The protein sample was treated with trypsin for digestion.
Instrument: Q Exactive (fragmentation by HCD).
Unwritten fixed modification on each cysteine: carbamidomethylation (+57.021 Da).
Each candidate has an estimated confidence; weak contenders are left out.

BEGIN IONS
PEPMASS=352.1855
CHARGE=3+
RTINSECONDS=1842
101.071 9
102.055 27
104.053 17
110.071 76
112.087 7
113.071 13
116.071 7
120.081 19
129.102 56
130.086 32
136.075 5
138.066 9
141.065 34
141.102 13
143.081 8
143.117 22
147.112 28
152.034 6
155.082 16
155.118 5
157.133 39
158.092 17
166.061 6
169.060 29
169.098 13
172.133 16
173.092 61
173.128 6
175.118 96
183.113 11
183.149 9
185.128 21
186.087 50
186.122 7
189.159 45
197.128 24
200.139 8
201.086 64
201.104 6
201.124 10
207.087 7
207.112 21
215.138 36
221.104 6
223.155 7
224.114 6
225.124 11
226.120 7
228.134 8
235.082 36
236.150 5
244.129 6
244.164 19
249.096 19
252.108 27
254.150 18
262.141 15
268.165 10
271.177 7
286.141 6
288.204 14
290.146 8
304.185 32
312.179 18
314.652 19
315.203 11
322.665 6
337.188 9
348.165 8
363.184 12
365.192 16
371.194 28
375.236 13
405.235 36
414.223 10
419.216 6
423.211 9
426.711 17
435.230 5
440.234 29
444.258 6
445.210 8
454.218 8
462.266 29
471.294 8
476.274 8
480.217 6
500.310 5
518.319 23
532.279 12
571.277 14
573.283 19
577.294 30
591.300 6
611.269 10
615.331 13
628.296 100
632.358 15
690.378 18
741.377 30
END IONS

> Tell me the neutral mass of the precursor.
1053.535 Da, i.e. (m/z − 1.00728) × 3.

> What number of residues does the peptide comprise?
It contains 9 residues.

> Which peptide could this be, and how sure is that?
IAELGMQHR
Est. probability: 99%

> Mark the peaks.
- Imm-Q, 101.071
- Imm-E, 102.055
- Imm-M, 104.053
- Imm-H, 110.071
- Imm-R-NH3, 112.087
- a2, 157.133
- y1-NH3, 158.092
- y1, 175.118
- b2, 185.128
- y4²⁺, 286.141
- y2, 312.179
- y5²⁺, 314.652
- y6²⁺, 371.194
- y3-NH3, 423.211
- y7-H2O²⁺, 426.711
- y3, 440.234
- y4, 571.277
- y5-NH3, 611.269
- y5, 628.296
- y6, 741.377

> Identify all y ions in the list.
y1, y2, y3, y4, y5 and y6.